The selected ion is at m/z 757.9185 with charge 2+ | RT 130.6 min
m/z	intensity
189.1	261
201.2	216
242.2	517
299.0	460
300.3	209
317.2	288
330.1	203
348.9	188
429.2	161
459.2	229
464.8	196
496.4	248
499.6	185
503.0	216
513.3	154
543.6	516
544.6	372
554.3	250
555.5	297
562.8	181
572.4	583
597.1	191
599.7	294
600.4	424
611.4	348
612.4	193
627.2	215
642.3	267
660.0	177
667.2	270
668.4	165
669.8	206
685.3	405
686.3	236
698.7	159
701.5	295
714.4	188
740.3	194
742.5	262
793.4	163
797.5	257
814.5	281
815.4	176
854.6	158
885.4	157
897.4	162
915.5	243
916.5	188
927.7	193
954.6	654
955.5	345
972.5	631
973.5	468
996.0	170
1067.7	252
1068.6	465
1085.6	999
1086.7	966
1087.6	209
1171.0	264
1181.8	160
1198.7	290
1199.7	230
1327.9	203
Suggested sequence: TVEELLETGLIQVA
Estimated confidence: 99%
Modifications: none
Precursor error: -1.0 ppm
Bond coverage: 11 of 13
Source protein: Kinectin (KTN1, Q86UP2)
Location: 746-759
Precursor neutral mass: 1513.822 Da
Specificity: one end was not made by the enzyme
Stretches of unproven order: T1-V2, V13-A14
Fragment assignments: y2 189.1 | b2 201.2 | y3 317.2 | b3 330.1 | b4 459.2 | b5-H2O 554.3 | b5 572.4 | y6 600.4 | b6 685.3 | b6 iso1 686.3 | y7 701.5 | b7 814.5 | b7 iso1 815.4 | b8-H2O 897.4 | b8 915.5 | b9-H2O 954.6 | b9-H2O iso1 955.5 | b9 972.5 | b9 iso1 973.5 | b10 1085.6 | b11 1198.7 | b11 iso1 1199.7

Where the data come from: Sample origin: Homo sapiens. Conditions of this sample: strain: HEK293 Flp-In T-REx; material: centrosome-nucleus complexes; extract: streptavidin pull-down (BioID). Proteolytic enzyme: trypsin. MS instrument: Orbitrap Fusion | fragmentation: CID. MS2 resolution: low (0.5 m/z tolerance).